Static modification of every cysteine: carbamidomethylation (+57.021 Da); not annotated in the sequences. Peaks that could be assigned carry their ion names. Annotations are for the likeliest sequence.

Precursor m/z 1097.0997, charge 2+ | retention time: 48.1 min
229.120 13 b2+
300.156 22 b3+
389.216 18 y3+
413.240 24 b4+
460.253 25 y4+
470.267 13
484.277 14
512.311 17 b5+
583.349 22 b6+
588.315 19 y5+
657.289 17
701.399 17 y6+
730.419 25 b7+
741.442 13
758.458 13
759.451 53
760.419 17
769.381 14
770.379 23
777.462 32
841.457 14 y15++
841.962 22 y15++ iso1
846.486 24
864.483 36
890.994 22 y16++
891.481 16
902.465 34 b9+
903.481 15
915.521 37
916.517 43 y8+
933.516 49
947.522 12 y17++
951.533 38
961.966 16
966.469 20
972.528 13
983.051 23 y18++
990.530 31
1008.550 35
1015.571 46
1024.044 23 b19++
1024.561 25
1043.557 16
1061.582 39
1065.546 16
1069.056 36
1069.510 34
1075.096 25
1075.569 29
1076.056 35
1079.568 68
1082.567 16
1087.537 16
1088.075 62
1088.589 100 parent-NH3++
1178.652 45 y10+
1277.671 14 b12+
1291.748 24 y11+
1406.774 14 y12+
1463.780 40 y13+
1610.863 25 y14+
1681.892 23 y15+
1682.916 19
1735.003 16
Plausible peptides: {"VEAIVAFGDIYVSKLQANQK": "confident"}
Formula: C100H161N25O30 | Calculated monoisotopic mass: 2192.1841 Da | Error: +0.3 ppm | Precursor neutral mass: 2192.185 Da

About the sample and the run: Recorded for this sample: run type: standard. MS/MS fragmentation: HCD. Material: synthetic peptides.